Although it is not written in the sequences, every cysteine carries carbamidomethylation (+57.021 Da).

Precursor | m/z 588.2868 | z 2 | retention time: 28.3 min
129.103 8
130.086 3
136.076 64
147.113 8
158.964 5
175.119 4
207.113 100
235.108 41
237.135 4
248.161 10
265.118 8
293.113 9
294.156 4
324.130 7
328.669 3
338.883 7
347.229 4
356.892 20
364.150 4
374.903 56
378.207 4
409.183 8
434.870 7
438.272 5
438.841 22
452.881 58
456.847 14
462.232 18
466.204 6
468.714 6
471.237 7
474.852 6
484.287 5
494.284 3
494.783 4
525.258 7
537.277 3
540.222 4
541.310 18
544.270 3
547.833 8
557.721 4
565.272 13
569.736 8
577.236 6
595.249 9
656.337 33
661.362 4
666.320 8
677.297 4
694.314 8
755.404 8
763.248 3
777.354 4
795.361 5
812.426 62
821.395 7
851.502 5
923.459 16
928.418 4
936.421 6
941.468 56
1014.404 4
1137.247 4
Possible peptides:
1) AYEGVDGHVTK [confident, 99%]
Modified residues: none | Elemental formula: C51H78N14O18 | Calculated mass: 1174.5619 Da | Precursor error: -2.4 ppm | Explained intensity: 59% | Cleavages seen: 9 of 10 | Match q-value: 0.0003 | Precursor neutral mass: 1174.559 Da | Stretches of unproven order: A1-Y2
Fragment annotation:
129.103,y1-H2O
130.086,y1-NH3
136.076,immonium Y
147.113,y1
207.113,a2
235.108,b2
237.135,internal HV
248.161,y2
265.118,internal YE-CO
293.113,internal YE
294.156,internal GHV
328.669,y6^2
347.229,y3
364.150,b3
378.207,y7^2
409.183,internal VDGH
462.232,y9-H2O^2
471.237,y9^2
484.287,y4
541.310,y5
656.337,y6
755.404,y7
812.426,y8
923.459,y9-H2O
928.418,b9
941.468,y9

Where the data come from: Protein digestion was performed with trypsin. The instrument was Q Exactive HF.